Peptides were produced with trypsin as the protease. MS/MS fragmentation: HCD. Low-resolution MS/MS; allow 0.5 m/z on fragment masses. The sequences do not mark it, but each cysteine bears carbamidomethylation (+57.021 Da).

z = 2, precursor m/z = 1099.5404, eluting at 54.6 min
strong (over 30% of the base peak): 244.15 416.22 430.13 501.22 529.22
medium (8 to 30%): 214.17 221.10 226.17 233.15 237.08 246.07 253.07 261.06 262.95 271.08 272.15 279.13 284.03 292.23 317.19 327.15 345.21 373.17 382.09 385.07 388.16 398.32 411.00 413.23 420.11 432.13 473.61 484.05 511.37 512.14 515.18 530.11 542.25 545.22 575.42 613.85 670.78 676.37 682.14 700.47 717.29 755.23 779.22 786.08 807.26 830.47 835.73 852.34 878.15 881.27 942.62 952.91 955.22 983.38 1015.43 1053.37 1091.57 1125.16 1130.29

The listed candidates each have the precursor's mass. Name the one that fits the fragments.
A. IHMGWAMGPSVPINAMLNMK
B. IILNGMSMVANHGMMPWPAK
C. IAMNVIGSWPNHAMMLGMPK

C. Ion matches (b and y): 2 for A, 4 for B and 13 for C.

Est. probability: 99%
Peak labels:
mz,ion
244.15,y2+
430.13,b4+
432.13,y4+
501.22,a5+
529.22,b5+
530.11,b5+ isotope
545.22,y5+
613.85,y11++
676.37,y6+
807.26,y7+
1015.43,y9+